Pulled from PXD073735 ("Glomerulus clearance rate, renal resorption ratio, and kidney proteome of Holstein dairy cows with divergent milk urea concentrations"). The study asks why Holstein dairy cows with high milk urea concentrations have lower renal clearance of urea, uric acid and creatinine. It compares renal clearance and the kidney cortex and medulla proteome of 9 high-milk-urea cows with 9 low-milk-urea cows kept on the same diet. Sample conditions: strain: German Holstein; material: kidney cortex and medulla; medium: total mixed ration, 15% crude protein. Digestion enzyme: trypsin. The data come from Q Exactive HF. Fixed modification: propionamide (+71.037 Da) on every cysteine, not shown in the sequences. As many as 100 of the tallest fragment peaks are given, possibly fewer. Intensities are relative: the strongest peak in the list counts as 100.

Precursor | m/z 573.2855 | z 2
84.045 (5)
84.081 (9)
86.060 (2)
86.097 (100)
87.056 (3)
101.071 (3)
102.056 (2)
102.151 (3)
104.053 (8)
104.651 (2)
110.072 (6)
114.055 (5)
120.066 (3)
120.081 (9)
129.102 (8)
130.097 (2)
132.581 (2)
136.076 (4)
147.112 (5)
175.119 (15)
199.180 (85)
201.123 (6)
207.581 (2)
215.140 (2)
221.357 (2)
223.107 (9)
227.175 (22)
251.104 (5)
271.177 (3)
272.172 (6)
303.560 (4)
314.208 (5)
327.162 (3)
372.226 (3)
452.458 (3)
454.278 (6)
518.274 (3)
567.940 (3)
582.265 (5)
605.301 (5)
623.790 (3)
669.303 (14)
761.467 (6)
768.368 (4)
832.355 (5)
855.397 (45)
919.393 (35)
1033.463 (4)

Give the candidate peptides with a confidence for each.
LISYSYM(ox)PR - almost certain, 99%

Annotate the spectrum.
* 175.119 = y1
* 272.172 = y2
* 582.265 = y4
* 669.303 = y5
* 832.355 = y6
* 919.393 = y7
* 227.175 = b2
* 314.208 = b3
* 518.274 = y4-CH4SO
* 605.301 = y5-CH4SO
* 768.368 = y6-CH4SO
* 855.397 = y7-CH4SO
* 199.180 = a2
* 201.123 = internal-IS
* 223.107 = internal-SY-CO
* 251.104 = internal-SY
* 86.097 = immonium L/I
* 104.053 = immonium M
* 136.076 = immonium Y

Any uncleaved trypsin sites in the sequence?
No.

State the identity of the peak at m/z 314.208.
You are looking at b3 at m/z 314.208, which corresponds to the first 3 residues (LIS), charge 1+.

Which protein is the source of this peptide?
Epoxide hydrolase 1 (EPHX1, A0A3Q1M9R4), residues 475 to 483.

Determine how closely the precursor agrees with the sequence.
The expected m/z is 573.2866, making the error -1.9 ppm.